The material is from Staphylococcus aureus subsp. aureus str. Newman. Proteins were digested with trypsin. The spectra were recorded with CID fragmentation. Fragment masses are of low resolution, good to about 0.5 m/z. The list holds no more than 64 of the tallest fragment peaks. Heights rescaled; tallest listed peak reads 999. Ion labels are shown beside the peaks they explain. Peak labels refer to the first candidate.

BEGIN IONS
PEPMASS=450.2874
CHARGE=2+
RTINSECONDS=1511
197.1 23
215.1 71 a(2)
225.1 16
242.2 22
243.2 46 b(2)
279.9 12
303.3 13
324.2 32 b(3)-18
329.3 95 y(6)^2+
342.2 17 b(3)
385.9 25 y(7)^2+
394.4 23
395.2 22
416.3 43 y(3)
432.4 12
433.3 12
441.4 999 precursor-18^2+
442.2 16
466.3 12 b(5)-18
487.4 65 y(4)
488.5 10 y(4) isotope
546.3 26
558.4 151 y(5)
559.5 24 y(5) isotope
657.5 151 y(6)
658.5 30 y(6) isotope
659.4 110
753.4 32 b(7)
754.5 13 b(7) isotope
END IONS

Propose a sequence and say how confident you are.
EIVAALRK
Estimated probability: 99%

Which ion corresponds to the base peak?
You are looking at precursor-18^2+ at m/z 441.4, which corresponds to the whole peptide after loss of water.